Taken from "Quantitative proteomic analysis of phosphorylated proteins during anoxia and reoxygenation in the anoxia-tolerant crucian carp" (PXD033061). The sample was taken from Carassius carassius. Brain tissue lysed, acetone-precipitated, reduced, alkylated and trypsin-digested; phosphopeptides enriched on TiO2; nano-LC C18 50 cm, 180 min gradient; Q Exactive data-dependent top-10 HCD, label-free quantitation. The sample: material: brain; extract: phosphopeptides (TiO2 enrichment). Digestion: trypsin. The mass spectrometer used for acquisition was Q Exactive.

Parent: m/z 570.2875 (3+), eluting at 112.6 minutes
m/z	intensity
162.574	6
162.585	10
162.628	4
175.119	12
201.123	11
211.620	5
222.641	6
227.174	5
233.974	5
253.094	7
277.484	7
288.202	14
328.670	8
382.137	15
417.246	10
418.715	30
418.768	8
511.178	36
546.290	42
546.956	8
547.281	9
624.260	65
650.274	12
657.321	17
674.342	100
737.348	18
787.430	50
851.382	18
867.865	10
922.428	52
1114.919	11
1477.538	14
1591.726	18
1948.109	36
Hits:
1. DHEEIINALQEELR	confident
Elemental formula: C72H117N21O27; Monoisotopic mass: 1707.8428 Da; Bonds covered: 12 of 13; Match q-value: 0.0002; From protein: Golgin subfamily B member 1 (golgb1, A0A6P6K0H1); Position in protein: 1420-1433; Order taken from the database: D1-H2
Peak identities:
- 175.12: y1
- 288.20: y2
- 417.25: y3
- 546.29: y4
- 674.34: y5
- 787.43: y6
- 253.09: b2
- 382.14: b3
- 511.18: b4
- 624.26: b5
- 737.35: b6
- 851.38: b7
- 922.43: b8
- 657.32: y5-NH3
- 328.67: y5-H2O(2+)
- 227.17: internal II